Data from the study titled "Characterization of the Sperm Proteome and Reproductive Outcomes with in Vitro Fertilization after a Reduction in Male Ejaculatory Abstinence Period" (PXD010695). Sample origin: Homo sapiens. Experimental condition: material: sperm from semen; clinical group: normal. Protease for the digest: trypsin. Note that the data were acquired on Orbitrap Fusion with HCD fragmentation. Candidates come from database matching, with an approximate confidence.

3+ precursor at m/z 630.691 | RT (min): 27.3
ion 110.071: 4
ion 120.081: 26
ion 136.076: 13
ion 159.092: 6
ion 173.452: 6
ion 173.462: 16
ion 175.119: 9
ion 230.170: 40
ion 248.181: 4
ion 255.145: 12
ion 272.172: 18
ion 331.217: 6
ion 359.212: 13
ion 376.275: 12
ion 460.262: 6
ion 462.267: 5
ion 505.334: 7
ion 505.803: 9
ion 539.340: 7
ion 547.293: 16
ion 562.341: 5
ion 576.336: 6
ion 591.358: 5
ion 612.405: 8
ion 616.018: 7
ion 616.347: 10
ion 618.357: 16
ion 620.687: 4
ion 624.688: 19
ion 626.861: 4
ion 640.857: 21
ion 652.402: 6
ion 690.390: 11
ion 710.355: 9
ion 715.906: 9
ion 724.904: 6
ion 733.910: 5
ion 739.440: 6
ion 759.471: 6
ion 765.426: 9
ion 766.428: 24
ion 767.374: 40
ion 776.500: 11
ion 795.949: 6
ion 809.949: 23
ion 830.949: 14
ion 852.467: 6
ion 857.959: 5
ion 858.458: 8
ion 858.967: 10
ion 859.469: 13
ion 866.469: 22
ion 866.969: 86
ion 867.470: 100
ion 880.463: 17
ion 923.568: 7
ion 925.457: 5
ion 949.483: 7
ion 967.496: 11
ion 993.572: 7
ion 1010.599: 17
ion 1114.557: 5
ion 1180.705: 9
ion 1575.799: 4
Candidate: [+229.1629]-ETSYGLSFFK[+229.1629]PR (prob. 99%)
Elemental formula: C83[13C]8H138N18[15N]2O23
Monoisotopic mass: 1889.0453 Da
Cleavages seen: 10 of 11
Protein match: Sorting and assembly machinery component 50 homolog (SAMM50, Q9Y512)
Position in protein: 169-180
Organism: Homo sapiens
Precursor neutral mass: 1889.051 Da
Fragment ions:
- 120.08: imm F
- 136.08: imm Y
- 175.12: y1
- 230.17: intact tag
- 255.15: y2-NH3
- 272.17: y2
- 331.22: a1
- 359.21: b1
- 460.26: b2
- 505.33: internal FK[+229.1629]
- 505.80: y6^2
- 547.29: b3
- 562.34: y7^2
- 612.41: y3-NH3
- 624.69: precursor-H2O^3
- 652.40: internal FFK[+229.1629]
- 710.36: b4
- 715.91: y10^2
- 759.47: y4-NH3
- 766.43: y11^2
- 767.37: b5
- 776.50: y4
- 809.95: b10^2
- 852.47: a6
- 880.46: b6
- 923.57: y5
- 949.48: b7-H2O
- 967.50: b7
- 993.57: y6-NH3
- 1010.60: y6
- 1114.56: b8
- 1180.71: y8